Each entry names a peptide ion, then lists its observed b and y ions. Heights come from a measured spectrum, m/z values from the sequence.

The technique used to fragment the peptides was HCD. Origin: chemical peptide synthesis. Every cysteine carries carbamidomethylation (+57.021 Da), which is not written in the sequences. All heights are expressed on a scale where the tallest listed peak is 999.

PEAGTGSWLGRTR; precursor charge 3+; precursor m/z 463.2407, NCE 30
175.1190 26 y1
227.1026 150 b2
276.1666 12 y2
298.1397 31 b3
301.6903 5 y5²⁺
355.1612 2 b4
394.7299 10 y6²⁺
438.2459 8 y7²⁺
456.2089 2 b5
466.7567 42 y8²⁺
489.2892 14 y4
517.2805 38 y9²⁺
545.7913 247 y10²⁺
581.3098 999 y11²⁺
600.2624 3 b7
602.3733 10 y5
607.3016 2 b12²⁺
645.8311 748 y12²⁺
788.4526 5 y6
932.5061 6 y8
1090.5752 2 y10

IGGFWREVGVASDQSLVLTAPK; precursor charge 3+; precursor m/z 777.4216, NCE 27
147.1128 138 y1
171.1128 137 b2
228.1343 127 b3
244.1656 552 y2
315.2027 239 y3
416.2504 342 y4
501.7614 186 b9²⁺
529.3344 571 y5
551.2957 109 b10²⁺
628.4028 525 y6
630.3302 107 b12²⁺
687.8437 135 b13²⁺
717.3831 125 b6
741.4869 422 y7
828.5189 999 y8
846.4257 143 b7
901.4652 125 b17²⁺
945.4941 427 b8
956.5775 432 y9
978.5311 203 y18²⁺
1002.5156 845 b9
1071.6045 384 y10
1080.5760 243 y20²⁺
1101.5840 810 b10
1109.0868 417 y21²⁺
1158.6365 618 y11
1172.6211 427 b11
1229.6736 400 y12
1259.6531 131 b12
1374.6801 192 b13
1915.0072 83 b18

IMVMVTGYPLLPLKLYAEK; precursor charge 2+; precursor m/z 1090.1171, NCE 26
245.1318 57 b2
276.1554 44 y2
344.2002 164 b3
475.2407 199 b4
510.2558 44 y4
574.3091 150 b5
675.3568 38 b6
732.3783 119 b7
751.4349 39 y6
803.4662 56 y14²⁺
853.0004 62 y15²⁺
895.4416 328 b8
918.5206 127 y16²⁺
961.5717 346 y8
968.0548 66 y17²⁺
1284.7926 999 y11
1447.8560 131 y12
1504.8773 260 y13
1605.9250 164 y14

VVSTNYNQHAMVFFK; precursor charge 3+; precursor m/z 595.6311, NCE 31
147.1128 281 y1
199.1441 583 b2
286.1761 46 b3
294.1812 433 y2
440.2309 27 y7²⁺
441.2496 398 y3
504.2602 10 y8²⁺
540.3181 135 y4
561.2817 84 y9²⁺
623.2877 10 b11²⁺
642.8134 214 y10²⁺
671.3585 135 y5
699.8348 318 y11²⁺
742.3956 218 y6
750.3586 207 y12²⁺
793.8746 999 y13²⁺
843.4089 123 y14²⁺
879.4545 264 y7
1007.5131 93 y8
1121.5560 193 y9
1245.5681 20 b11
1284.6194 80 y10
1398.6624 30 y11